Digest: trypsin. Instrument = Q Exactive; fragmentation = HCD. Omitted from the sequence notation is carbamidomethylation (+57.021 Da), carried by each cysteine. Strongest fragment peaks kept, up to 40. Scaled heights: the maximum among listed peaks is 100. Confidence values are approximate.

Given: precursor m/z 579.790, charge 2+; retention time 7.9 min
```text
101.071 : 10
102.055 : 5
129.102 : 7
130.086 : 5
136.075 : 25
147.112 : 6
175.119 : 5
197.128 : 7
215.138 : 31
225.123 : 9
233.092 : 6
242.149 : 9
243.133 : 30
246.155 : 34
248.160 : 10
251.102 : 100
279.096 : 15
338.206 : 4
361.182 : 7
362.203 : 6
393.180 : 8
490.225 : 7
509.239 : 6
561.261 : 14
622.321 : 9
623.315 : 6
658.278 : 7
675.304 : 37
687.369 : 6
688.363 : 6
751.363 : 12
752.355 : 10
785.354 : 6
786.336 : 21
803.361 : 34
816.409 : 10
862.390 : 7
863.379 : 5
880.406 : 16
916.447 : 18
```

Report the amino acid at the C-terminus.
Arginine, i.e. R.

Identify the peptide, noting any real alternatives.
  ELIQNAEDAR (firm, 99%)

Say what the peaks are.
immonium Q	101.071
a_1+	102.055
y_1+	175.119
a_2+	215.138
b_2-H2O+	225.123
internal IQ	242.149
b_2+	243.133
y_2+	246.155
b_3-H2O+	338.206
y_3+	361.182
y_7-H2O++	393.180
y_4+	490.225
y_5+	561.261
y_6-NH3+	658.278
y_6+	675.304
y_7-H2O+	785.354
y_7-NH3+	786.336
y_7+	803.361
y_8+	916.447

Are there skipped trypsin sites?
No, none.

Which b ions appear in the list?
b2.

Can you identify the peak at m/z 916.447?
m/z 916.447: y_8+, the last 8 residues (IQNAEDAR), charge 1+.